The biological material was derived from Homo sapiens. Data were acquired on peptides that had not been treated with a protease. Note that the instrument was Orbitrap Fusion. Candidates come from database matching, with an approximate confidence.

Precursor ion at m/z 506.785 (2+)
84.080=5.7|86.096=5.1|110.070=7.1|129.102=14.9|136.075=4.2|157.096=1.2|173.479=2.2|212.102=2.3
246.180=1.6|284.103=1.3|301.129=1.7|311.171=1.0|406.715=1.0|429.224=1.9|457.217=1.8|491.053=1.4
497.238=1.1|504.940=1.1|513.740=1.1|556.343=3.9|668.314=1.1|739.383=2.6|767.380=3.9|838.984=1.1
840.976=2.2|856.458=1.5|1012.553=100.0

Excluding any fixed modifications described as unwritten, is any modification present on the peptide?
No reportable modification.

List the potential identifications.
- GVYHPNVKV | 99%

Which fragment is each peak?
mz,ion
84.08,K-NH3 immonium
110.07,H immonium
129.10,a2
136.08,Y immonium
157.10,b2
246.18,y2
311.17,PNV internal
429.22,a4
457.22,b4
556.34,y5
668.31,b6
739.38,a7
767.38,b7
856.46,y7
1012.55,p

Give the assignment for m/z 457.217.
m/z 457.217 is identified as b4, representing the first 4 residues (GVYH), charge 1+.